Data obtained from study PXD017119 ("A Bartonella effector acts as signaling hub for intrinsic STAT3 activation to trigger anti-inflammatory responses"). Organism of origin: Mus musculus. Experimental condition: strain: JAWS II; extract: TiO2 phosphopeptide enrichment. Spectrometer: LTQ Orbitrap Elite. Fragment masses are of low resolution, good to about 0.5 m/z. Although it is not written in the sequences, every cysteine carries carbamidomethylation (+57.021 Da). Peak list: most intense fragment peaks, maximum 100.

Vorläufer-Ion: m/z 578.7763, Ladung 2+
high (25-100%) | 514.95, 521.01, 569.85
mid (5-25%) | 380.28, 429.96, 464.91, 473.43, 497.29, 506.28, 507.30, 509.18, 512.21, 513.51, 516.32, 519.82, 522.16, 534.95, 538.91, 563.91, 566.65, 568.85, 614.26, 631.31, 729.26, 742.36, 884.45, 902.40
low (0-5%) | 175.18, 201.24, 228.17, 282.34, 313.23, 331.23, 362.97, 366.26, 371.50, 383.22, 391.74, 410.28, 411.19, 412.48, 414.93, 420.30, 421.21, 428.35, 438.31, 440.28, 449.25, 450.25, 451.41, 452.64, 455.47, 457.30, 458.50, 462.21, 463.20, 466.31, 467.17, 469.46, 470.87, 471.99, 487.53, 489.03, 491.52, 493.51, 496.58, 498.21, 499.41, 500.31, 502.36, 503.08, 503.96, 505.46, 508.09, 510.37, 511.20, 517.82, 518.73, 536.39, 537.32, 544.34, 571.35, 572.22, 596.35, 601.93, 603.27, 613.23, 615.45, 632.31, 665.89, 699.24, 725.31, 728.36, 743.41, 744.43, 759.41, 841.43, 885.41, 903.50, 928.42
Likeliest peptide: LSVQSSGS(ph)RR
Match probability: 50%
Runners-up: LSVQSS(ph)GSRR (prob. 40%); LSVQS(ph)SGSRR (prob. 5%)
Measured neutral mass: 1155.538 Da
Explained peaks, assuming the first: 175.18 y1 | 331.23 y2 | 729.26 y6 | 428.35 b4 | 514.95 b5 | 457.30 y4-H3PO4 | 544.34 y5-H3PO4 | 759.41 y7-H3PO4 | 429.96 y8-H3PO4(2+) | 473.43 y9-H3PO4(2+) | 411.19 b4-NH3 | 497.29 b5-H2O | 728.36 b8-H3PO4 | 884.45 b9-H3PO4 | 569.85 parent-H2O(2+) | 885.41 b9-H3PO4 iso1